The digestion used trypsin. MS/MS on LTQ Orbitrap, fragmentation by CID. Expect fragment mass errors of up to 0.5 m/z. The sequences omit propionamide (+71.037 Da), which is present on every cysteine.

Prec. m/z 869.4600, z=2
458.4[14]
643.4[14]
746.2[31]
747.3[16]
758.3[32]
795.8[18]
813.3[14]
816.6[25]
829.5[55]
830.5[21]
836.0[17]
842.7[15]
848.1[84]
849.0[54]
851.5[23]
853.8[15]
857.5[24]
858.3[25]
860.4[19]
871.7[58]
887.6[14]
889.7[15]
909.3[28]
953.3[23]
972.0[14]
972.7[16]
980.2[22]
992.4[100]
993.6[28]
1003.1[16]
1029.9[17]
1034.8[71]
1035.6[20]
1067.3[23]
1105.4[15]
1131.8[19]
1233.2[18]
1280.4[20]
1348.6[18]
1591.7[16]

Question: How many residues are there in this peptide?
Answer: 15 residues.

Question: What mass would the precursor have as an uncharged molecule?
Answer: It comes to 1736.905 Da, via (m/z − 1.00728) × 2.

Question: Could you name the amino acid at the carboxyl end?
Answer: K = lysine.

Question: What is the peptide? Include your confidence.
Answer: LYIDQIYADQGPTLK - firm, 99%

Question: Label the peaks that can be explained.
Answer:
* 458.4 = y4+
* 643.4 = y6+ +QG
* 758.3 = y7+ +D
* 829.5 = y8+ +A
* 992.4 = y9+ +Y
* 1105.4 = y10+ +I
* 1348.6 = y12+ +DQ
* 813.3 = y14++ +YI
* 746.2 = b6+
* 909.3 = b7+ +Y
* 980.2 = b8+ +A
* 1280.4 = b11+ +DQG
* 1591.7 = b14+ +PTL
* 860.4 = precursor-H2O++
* 747.3 = b6+ iso1
* 830.5 = y8+ iso1